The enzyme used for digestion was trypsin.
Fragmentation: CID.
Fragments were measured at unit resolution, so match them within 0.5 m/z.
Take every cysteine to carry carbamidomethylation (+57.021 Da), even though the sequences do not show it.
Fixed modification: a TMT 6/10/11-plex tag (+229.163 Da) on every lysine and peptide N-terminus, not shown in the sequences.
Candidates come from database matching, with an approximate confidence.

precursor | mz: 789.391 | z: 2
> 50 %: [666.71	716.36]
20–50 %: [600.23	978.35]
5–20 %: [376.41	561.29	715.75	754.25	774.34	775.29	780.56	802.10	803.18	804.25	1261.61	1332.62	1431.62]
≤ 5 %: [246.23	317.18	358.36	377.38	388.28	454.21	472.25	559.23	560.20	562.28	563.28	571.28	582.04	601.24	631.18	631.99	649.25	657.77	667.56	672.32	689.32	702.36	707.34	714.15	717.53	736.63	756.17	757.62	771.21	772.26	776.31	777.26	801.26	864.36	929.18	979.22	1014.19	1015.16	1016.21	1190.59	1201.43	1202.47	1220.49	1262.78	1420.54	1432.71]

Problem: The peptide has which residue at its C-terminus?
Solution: It is glutamine (Q).

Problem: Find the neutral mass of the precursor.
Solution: 1576.767 Da, which is the difference m/z − 1.00728 multiplied by 2.

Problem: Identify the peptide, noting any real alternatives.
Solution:
1. QQYQSNPDAAVQ (99%)

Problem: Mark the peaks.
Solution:
* 246.23 = y2+
* 317.18 = y3+
* 358.36 = b1+
* 600.23 = y6+
* 601.24 = y6+ isotope
* 780.56 = parent-H2O++
* 864.36 = b5+
* 978.35 = b6+
* 979.22 = b6+ isotope
* 1190.59 = b8+
* 1202.47 = y11-H2O+
* 1261.61 = b9+
* 1262.78 = b9+ isotope
* 1332.62 = b10+
* 1431.62 = b11+
* 1432.71 = b11+ isotope

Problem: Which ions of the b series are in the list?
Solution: b1, b5, b6, b8, b9, b10 and b11.

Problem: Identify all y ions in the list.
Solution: y2, y3 and y6.

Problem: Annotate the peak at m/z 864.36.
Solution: The ion b5+ gives the peak at m/z 864.36; it corresponds to the first 5 residues (QQYQS), charge 1+.